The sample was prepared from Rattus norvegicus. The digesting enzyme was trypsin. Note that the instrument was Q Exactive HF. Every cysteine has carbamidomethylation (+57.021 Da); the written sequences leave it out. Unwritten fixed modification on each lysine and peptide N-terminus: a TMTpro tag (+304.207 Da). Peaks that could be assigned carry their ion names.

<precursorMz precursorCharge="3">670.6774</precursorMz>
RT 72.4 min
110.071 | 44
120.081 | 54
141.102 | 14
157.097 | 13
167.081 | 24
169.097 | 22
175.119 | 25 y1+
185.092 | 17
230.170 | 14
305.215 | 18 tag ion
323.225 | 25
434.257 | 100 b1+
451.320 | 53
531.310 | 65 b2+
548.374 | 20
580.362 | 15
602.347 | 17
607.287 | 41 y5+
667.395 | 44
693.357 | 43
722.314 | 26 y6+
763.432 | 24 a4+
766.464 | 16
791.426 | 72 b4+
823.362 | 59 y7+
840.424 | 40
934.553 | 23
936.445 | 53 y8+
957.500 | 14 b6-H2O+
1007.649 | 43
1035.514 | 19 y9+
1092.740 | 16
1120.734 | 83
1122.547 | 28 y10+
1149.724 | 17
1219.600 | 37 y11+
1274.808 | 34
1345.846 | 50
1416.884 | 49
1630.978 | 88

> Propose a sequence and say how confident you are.
EPPYPSVLTDATMER, probability 99%

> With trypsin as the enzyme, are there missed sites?
No missed cleavages.

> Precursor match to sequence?
The deviation from the calculated m/z of 670.6773 is +0.2 ppm.

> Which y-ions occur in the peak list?
y1, y5, y6, y7, y8, y9, y10 and y11.

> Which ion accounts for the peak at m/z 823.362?
Identity of m/z 823.362: y7+ - the last 7 residues (TDATMER), charge 1+.